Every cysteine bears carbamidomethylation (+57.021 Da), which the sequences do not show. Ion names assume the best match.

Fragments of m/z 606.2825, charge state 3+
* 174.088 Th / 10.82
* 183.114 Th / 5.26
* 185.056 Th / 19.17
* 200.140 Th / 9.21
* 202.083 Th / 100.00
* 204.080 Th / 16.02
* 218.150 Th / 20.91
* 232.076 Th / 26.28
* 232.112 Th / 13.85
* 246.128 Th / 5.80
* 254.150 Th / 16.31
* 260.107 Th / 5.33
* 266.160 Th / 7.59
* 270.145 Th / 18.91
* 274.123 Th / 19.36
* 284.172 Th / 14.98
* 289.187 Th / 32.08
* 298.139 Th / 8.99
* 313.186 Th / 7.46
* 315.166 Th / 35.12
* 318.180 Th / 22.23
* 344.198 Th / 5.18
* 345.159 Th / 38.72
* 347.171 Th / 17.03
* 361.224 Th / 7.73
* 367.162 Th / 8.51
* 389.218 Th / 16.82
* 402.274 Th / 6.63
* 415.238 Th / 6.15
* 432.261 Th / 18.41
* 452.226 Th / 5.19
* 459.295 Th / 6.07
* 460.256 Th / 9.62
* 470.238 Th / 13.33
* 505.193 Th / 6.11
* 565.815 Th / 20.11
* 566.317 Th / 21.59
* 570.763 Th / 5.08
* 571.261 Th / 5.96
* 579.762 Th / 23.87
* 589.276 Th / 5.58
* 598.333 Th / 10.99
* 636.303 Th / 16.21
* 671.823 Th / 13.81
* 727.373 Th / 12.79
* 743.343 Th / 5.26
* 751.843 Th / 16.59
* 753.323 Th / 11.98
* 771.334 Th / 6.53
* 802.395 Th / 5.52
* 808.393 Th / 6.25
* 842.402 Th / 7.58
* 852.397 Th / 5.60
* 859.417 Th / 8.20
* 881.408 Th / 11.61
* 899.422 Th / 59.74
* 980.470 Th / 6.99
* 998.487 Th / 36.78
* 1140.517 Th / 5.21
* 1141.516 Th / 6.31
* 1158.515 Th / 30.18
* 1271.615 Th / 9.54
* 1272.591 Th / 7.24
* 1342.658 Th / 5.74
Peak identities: 174.09 [a2] | 185.06 [b2-NH3] | 202.08 [b2] | 204.08 [internal CA-CO] | 232.08 [internal CA] | 232.11 [internal CV-CO] | 246.13 [internal LC-CO] | 260.11 [internal CV] | 266.16 [y2-H2O] | 274.12 [internal LC] | 284.17 [y2] | 298.14 [b3-NH3] | 315.17 [b3] | 345.16 [internal LCA] | 452.23 [y4-H2O] | 470.24 [y4] | 505.19 [internal CALC] | 570.76 [y10-H2O²⁺] | 571.26 [y10-NH3²⁺] | 579.76 [y10²⁺] | 598.33 [y5] | 636.30 [y11²⁺] | 671.82 [y12²⁺] | 727.37 [y6] | 751.84 [y13²⁺] | 808.39 [y14²⁺] | 842.40 [y7] | 881.41 [y8-H2O] | 899.42 [y8] | 980.47 [y9-H2O] | 998.49 [y9] | 1140.52 [y10-H2O] | 1141.52 [y10-NH3] | 1158.52 [y10] | 1271.62 [y11] | 1342.66 [y12]
Possible sequences:
#1 SNLCALCVGDEKGEHK, 99%
Calculated mass: 1815.8244 Da
Precursor mass error: +0.7 ppm
Intensity explained: 66%
Bond coverage: 12 of 15
Measured neutral mass: 1815.826 Da
Order not shown by the fragments: S1-N2, G13-E14, H15-K16

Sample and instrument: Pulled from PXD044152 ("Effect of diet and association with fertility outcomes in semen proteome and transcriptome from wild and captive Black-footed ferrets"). Species: Mustela nigripes. The peptides result from digestion with trypsin.